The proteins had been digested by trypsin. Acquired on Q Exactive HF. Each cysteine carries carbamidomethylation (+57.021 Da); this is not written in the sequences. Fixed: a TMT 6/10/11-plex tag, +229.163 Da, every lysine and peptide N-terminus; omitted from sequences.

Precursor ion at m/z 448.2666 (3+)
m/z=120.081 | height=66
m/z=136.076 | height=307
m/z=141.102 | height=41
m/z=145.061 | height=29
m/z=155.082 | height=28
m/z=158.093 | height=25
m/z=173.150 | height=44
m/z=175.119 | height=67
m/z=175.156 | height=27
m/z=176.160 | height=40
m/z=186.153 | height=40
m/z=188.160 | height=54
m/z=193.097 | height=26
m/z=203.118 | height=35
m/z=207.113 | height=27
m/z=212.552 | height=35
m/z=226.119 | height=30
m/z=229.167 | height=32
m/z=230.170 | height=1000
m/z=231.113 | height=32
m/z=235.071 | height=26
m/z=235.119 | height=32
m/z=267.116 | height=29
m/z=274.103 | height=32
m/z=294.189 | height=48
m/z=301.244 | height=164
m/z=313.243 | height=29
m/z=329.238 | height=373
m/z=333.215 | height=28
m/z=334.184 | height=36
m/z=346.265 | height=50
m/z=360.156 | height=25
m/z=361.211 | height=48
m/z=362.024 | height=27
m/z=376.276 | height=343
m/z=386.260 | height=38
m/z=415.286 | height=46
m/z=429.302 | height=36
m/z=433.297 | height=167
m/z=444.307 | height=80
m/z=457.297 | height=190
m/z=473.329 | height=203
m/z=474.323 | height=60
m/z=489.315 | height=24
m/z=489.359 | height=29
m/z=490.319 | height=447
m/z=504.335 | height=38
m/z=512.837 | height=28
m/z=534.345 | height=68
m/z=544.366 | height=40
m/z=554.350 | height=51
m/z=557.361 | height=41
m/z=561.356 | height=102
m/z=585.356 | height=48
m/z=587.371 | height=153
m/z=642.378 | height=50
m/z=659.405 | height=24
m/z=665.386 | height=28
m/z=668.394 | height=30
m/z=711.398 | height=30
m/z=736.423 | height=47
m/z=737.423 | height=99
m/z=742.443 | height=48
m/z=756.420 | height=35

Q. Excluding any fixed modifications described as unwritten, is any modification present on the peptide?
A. No reportable modification.

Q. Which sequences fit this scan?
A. VQQGNPGGK, 0.99

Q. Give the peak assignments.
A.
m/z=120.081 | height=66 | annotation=?
m/z=136.076 | height=307 | annotation=?
m/z=141.102 | height=41 | annotation=?
m/z=145.061 | height=29 | annotation=?
m/z=155.082 | height=28 | annotation=?
m/z=158.093 | height=25 | annotation=?
m/z=173.150 | height=44 | annotation=?
m/z=175.119 | height=67 | annotation=?
m/z=175.156 | height=27 | annotation=?
m/z=176.160 | height=40 | annotation=?
m/z=186.153 | height=40 | annotation=?
m/z=188.160 | height=54 | annotation=?
m/z=193.097 | height=26 | annotation=?
m/z=203.118 | height=35 | annotation=?
m/z=207.113 | height=27 | annotation=?
m/z=212.552 | height=35 | annotation=?
m/z=226.119 | height=30 | annotation=?
m/z=229.167 | height=32 | annotation=?
m/z=230.170 | height=1000 | annotation=whole tag
m/z=231.113 | height=32 | annotation=?
m/z=235.071 | height=26 | annotation=?
m/z=235.119 | height=32 | annotation=?
m/z=267.116 | height=29 | annotation=?
m/z=274.103 | height=32 | annotation=?
m/z=294.189 | height=48 | annotation=y_4 2+
m/z=301.244 | height=164 | annotation=a_1
m/z=313.243 | height=29 | annotation=?
m/z=329.238 | height=373 | annotation=b_1
m/z=333.215 | height=28 | annotation=?
m/z=334.184 | height=36 | annotation=?
m/z=346.265 | height=50 | annotation=?
m/z=360.156 | height=25 | annotation=?
m/z=361.211 | height=48 | annotation=?
m/z=362.024 | height=27 | annotation=?
m/z=376.276 | height=343 | annotation=y_1
m/z=386.260 | height=38 | annotation=?
m/z=415.286 | height=46 | annotation=y_2-H2O
m/z=429.302 | height=36 | annotation=a_2
m/z=433.297 | height=167 | annotation=y_2
m/z=444.307 | height=80 | annotation=?
m/z=457.297 | height=190 | annotation=b_2
m/z=473.329 | height=203 | annotation=?
m/z=474.323 | height=60 | annotation=?
m/z=489.315 | height=24 | annotation=?
m/z=489.359 | height=29 | annotation=?
m/z=490.319 | height=447 | annotation=y_3
m/z=504.335 | height=38 | annotation=?
m/z=512.837 | height=28 | annotation=?
m/z=534.345 | height=68 | annotation=?
m/z=544.366 | height=40 | annotation=?
m/z=554.350 | height=51 | annotation=?
m/z=557.361 | height=41 | annotation=a_3
m/z=561.356 | height=102 | annotation=?
m/z=585.356 | height=48 | annotation=b_3
m/z=587.371 | height=153 | annotation=y_4
m/z=642.378 | height=50 | annotation=b_4
m/z=659.405 | height=24 | annotation=?
m/z=665.386 | height=28 | annotation=?
m/z=668.394 | height=30 | annotation=?
m/z=711.398 | height=30 | annotation=?
m/z=736.423 | height=47 | annotation=?
m/z=737.423 | height=99 | annotation=?
m/z=742.443 | height=48 | annotation=?
m/z=756.420 | height=35 | annotation=b_5

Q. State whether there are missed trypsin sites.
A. Zero missed sites.

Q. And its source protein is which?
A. Lipoma-preferred partner homolog (Lpp, Q8BFW7), residues 101 to 109.